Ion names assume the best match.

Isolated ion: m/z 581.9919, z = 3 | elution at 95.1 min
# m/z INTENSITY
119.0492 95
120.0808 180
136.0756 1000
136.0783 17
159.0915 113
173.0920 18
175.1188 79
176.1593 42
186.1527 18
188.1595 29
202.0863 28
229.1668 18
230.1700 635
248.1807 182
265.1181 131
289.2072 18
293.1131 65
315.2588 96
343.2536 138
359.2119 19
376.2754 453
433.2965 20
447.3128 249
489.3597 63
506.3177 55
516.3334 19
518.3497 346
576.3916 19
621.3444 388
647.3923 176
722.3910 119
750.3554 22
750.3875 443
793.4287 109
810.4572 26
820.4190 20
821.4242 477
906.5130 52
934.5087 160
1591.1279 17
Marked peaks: y1 (376.28), y2 (447.31), y3 (518.35), y4 (647.39), y5 (810.46), b1 (343.25), b2 (506.32), b3 (621.34), b4 (750.39), b5 (821.42), b6 (934.51), y5-NH3 (793.43), y6-NH3 (906.51), a1 (315.26), a4 (722.39), int YE-CO (265.12), int YE (293.11), Imm-Y (136.08), whole tag (230.17)
Ranked matches:
1. (+229.16)-LYDEALYEAAK(+229.16) [99%]
Formula: C75[13C]8H128N14[15N]2O24
Monoisotopic mass: 1742.9496 Da
Explained intensity: 83%
Cleavages seen: 10 of 10
Residues whose order the peaks leave open: none

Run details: The digestion used trypsin. MS/MS on Q Exactive, fragmentation by HCD.